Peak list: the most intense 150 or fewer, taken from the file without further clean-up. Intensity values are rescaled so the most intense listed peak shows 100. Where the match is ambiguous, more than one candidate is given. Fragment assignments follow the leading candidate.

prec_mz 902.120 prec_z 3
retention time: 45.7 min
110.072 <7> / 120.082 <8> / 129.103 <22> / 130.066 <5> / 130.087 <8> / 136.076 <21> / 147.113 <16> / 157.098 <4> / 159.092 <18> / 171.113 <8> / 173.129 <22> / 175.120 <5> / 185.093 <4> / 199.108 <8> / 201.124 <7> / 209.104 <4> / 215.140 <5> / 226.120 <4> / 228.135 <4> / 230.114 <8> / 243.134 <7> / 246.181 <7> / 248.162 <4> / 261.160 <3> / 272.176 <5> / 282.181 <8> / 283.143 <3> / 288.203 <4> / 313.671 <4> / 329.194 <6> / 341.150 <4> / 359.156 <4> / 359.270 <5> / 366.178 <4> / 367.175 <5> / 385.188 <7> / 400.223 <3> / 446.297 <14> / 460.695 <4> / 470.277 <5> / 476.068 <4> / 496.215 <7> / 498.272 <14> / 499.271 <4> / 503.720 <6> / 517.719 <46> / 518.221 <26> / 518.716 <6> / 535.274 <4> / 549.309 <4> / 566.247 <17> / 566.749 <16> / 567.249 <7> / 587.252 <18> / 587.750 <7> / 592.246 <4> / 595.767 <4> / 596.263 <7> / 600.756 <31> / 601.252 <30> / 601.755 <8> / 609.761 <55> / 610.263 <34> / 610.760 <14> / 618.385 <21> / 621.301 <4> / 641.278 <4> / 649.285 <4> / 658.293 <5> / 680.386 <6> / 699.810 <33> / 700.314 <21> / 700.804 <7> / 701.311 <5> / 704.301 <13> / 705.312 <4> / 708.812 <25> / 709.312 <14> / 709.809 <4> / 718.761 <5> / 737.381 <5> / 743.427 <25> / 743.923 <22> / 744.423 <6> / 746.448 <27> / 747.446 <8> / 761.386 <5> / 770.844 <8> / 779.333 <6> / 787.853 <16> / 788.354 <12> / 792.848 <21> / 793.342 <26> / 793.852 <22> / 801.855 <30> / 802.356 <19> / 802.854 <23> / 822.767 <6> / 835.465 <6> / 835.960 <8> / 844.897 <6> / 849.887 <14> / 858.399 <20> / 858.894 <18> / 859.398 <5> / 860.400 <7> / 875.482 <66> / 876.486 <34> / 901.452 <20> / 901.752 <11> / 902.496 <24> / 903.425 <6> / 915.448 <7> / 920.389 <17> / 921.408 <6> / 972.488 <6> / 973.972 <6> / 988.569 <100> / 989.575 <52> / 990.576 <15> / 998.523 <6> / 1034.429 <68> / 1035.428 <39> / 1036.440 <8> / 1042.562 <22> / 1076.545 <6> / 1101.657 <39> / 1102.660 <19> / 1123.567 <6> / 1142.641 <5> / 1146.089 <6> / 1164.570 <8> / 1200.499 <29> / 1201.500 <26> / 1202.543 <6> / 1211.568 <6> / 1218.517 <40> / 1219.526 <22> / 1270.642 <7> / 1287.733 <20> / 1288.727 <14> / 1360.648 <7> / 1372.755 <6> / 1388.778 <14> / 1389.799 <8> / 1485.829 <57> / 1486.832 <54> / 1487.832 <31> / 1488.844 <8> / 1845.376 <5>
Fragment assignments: 988.569 -> y9; 1034.429 -> b9; 875.482 -> y8; 1485.829 -> y13; 609.761 -> b11++; 1486.832 -> y13 isotope; 989.575 -> y9 isotope; 517.719 -> b9++; 1218.517 -> b11; 1101.657 -> y10; 1035.428 -> b9 isotope; 610.263 -> b11++ isotope; 876.486 -> y8 isotope; 699.810 -> b13-H2O++; 1487.832 -> y13 2nd isotope; 600.756 -> b11-H2O++; 801.855 -> b14++; 601.252 -> b11-H2O++ isotope; 1200.499 -> b11-H2O; 746.448 -> y7; 518.221 -> b9++ isotope; 793.342 -> b14-NH3++; 1201.500 -> b11-H2O isotope; 708.812 -> b13++; 743.427 -> y13++; 802.854 -> b14++ 2nd isotope; 129.103 -> y1-H2O; 173.129 -> SL-CO internal; 1219.526 -> b11 isotope; 743.923 -> y13++ isotope; 700.314 -> b13-H2O++ isotope; 618.385 -> y6; 792.848 -> b14-H2O++; 858.399 -> b15++; 1287.733 -> y11; 1102.660 -> y10 isotope; 802.356 -> b14++ isotope; 858.894 -> b15++ isotope; 159.092 -> imm W; 920.389 -> b8; 566.247 -> b10++; 566.749 -> b10++ isotope; 147.113 -> y1; 990.576 -> y9 2nd isotope; 446.297 -> y4; 498.272 -> PTWI internal; 1288.727 -> y11 isotope; 709.312 -> b13++ isotope; 1388.778 -> y12; 849.887 -> b15-NH3++; 610.760 -> b11++ 2nd isotope; 704.301 -> b6; 601.755 -> b11-H2O++ 2nd isotope; 130.087 -> y1-NH3; 230.114 -> b2; 199.108 -> PT internal; 171.113 -> PT-CO internal; 1488.844 -> y13 3rd isotope; 747.446 -> y7 isotope; 1164.570 -> y21-NH3++; 1036.440 -> b9 2nd isotope; 835.960 -> y15++ isotope; 246.181 -> y2; 110.072 -> imm H; 201.124 -> SL internal; 567.249 -> b10++ 2nd isotope; 385.188 -> PTW internal; 496.215 -> b4; 243.134 -> LE internal; 835.465 -> y15++; 744.423 -> y13++ 2nd isotope; 859.398 -> b15++ 2nd isotope; 367.175 -> PTW-H2O internal; 658.293 -> b12++; 359.270 -> y3; 215.140 -> y4-NH3++; 209.104 -> HA internal; 341.150 -> b3-H2O; 499.271 -> PTWI internal isotope; 185.093 -> PS internal; 460.695 -> b8++; 157.098 -> PS-CO internal; 649.285 -> b12-H2O++; 709.809 -> b13++ 2nd isotope; 359.156 -> b3
Rank 1: TQEHAHSENPSPTWILEQTASLVK as its M+1 isotope
Posterior probability: 90%
Alternative assignments: none
Explained intensity: 78%
Backbone bonds with an ion: 19 of 23
Source protein: Protein YAE1 homolog (YAE1, Q9NRH1)
Residues: 188-211
Species: Homo sapiens
Neutral mass: 2703.338 Da (M+1 peak)

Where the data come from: Taxon: Homo sapiens. Proteolytic enzyme: trypsin. Fragmented by HCD.